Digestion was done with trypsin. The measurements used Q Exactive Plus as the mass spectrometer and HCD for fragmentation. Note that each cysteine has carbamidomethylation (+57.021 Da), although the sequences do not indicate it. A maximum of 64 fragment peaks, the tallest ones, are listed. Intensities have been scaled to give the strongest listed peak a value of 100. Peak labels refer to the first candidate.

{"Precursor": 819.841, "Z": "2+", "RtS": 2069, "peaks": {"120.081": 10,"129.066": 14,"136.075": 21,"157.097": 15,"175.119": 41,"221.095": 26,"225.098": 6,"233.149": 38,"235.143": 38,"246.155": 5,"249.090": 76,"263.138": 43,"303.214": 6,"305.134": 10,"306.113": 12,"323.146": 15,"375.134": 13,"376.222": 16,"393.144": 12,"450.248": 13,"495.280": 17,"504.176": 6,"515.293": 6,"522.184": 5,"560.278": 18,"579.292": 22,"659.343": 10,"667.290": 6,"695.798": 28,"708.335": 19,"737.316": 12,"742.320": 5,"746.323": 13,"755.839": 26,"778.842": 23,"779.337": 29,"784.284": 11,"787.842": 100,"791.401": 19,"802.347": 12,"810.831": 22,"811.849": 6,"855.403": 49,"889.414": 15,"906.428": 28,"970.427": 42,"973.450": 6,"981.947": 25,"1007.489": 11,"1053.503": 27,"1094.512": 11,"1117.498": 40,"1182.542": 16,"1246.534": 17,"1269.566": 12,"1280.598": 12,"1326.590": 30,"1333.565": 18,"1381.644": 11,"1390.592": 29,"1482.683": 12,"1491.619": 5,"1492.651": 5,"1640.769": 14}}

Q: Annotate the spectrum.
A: {"120.081": "imm(F)", "175.119": "y1", "221.095": "a2", "249.090": "b2", "303.214": "y2", "306.113": "b3", "375.134": "b4-18", "393.144": "b4", "450.248": "y3", "504.176": "b5-18", "515.293": "y4-64", "522.184": "b5", "579.292": "y4", "667.290": "y10^2", "695.798": "y11^2", "708.335": "y5", "737.316": "y12-18^2", "746.323": "y12^2", "784.284": "b7", "787.842": "precursor-64^2", "791.401": "y6-64", "810.831": "precursor-18^2", "855.403": "y6", "906.428": "y7-64", "970.427": "y7", "1053.503": "y8-64", "1117.498": "y8", "1182.542": "y9-64", "1246.534": "y9", "1269.566": "y10-64", "1326.590": "y11-64", "1333.565": "y10", "1390.592": "y11", "1491.619": "y12"}

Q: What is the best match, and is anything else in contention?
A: M(+15.99)TGSEFDFEEM(+15.99)KR (confident)

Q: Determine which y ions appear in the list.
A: y1, y2, y3, y4, y5, y6, y7, y8, y9, y10, y11 and y12.